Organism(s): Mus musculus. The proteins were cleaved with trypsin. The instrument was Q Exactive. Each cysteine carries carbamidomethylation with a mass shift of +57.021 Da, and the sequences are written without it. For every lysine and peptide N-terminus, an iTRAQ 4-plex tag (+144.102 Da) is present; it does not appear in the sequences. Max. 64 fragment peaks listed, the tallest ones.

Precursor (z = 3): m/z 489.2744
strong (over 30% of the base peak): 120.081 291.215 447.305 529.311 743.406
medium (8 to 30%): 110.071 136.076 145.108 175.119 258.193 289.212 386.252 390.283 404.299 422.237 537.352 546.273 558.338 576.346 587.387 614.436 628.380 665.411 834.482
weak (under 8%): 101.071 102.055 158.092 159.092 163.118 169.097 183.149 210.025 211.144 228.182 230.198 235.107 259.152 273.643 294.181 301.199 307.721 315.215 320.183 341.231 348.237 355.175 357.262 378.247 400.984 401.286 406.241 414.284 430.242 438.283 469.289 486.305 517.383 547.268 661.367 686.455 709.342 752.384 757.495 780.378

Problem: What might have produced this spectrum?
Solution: {"LVGDVDFEGVK": "high, 99%"}

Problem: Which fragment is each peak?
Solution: y(1) 291.215; y(2) 390.283; y(3) 447.305; y(4) 576.346; b(1) 258.193; b(2) 357.262; b(3) 414.284; b(4) 529.311; b(5) 628.380; b(6) 743.406; y(4)-H2O 558.338; y(9)-H2O++ 546.273; a(1) 230.198; immonium E 102.055; immonium F 120.081; tag ion 145.108

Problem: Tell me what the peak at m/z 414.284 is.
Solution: m/z 414.284: b(3), the first 3 residues (LVG), charge 1+.